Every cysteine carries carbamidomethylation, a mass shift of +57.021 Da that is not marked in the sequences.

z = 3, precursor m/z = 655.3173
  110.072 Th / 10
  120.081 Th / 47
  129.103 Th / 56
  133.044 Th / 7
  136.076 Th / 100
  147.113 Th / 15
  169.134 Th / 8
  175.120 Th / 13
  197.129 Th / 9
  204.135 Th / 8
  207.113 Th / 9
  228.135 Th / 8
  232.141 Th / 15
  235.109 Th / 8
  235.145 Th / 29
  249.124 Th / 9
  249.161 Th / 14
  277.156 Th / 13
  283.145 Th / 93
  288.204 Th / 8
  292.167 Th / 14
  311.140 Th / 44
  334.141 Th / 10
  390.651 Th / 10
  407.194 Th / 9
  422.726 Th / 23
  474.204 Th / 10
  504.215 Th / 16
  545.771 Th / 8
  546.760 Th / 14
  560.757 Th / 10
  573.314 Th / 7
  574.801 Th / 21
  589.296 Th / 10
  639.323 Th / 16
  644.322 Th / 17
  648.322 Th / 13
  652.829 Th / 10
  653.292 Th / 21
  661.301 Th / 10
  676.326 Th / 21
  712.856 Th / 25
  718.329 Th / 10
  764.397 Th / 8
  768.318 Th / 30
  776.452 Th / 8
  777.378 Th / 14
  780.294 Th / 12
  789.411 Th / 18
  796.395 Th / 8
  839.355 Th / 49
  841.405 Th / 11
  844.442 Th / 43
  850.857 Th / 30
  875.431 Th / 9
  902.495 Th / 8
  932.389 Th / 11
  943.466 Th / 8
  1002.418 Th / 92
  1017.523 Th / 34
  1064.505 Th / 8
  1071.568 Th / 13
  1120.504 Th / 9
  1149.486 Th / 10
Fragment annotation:
mz,ion
110.072,H immonium
129.103,y1-H2O+
147.113,y1+
204.135,y2+
390.651,b6++
422.726,y8++
504.215,b9++
560.757,b10++
648.322,y6+
780.294,b6+
844.442,y8+
932.389,b8-H2O+
1071.568,y11+
1120.504,b10+
Likeliest peptide: MMHENHIGGIPVVDTEGK (0.90)
Theoretical neutral mass: 1962.9292 Da; Precursor mass error: +0.5 ppm; Explained intensity: 20%; Cleavages seen: 7 of 17; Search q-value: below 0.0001; Observed mass: 1962.930 Da; Order taken from the database: M1-H6, P11-V12, V13-E16

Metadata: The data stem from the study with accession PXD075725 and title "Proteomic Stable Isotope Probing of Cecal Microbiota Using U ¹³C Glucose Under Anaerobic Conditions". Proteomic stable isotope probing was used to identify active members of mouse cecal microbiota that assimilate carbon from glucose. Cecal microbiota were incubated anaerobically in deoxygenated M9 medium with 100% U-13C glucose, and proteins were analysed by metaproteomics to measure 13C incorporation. The sample: organism: mouse cecal microbiota; treatment: 100% U-13C glucose labelling; medium: deoxygenated M9 medium with 0.3 g/L sodium thioglycolate; setting: anaerobic incubation. The protease here was trypsin. Fragmentation by HCD; spectra measured on Orbitrap Fusion Lumos.